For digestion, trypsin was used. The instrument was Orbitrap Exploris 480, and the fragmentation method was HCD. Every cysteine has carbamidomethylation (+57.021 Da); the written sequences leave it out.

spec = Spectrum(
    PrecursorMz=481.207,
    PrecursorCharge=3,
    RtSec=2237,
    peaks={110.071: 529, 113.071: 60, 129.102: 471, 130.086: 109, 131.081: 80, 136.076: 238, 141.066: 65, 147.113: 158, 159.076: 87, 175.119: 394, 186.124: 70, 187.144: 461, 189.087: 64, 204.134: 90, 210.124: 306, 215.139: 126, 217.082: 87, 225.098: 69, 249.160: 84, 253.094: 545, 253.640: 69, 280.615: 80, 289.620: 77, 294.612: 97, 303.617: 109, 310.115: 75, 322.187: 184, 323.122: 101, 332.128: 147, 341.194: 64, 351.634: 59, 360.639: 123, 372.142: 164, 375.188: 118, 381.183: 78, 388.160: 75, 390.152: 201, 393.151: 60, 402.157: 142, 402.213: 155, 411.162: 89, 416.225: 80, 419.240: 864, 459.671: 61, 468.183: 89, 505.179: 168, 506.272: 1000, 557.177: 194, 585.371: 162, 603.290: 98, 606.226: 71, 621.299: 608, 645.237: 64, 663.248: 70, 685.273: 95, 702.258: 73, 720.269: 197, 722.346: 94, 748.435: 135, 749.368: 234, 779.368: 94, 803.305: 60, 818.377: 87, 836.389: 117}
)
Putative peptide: DHHDTGGTDSPFR - almost certain, 99%
Chemical formula: C59H84N20O23 | Share of listed intensity explained: 69% | Bond coverage: 11 of 12 | Precursor neutral mass: 1440.599 Da
Assigned peaks:
110.071: Imm-H
131.081: internal TG-CO
141.066: internal TG-H2O
159.076: internal TG
175.119: y1
189.087: internal DT-CO
210.124: y3++
217.082: internal DT
225.098: a2
253.094: b2
253.640: y4++
294.612: b5-H2O++
303.617: b5++
322.187: y2
323.122: b6-H2O++
332.128: b6++
351.634: b7-H2O++
360.639: b7++
372.142: b3-H2O
381.183: y7-H2O++
390.152: b3
402.157: b8-H2O++
402.213: y3-NH3
411.162: b8++
419.240: y3
459.671: b9-H2O++
505.179: b4
506.272: y4
603.290: y5-H2O
606.226: b5
621.299: y5
645.237: b6-H2O
663.248: b6
702.258: b7-H2O
720.269: b7
722.346: y6
779.368: y7
803.305: b8-H2O
818.377: y8-H2O
836.389: y8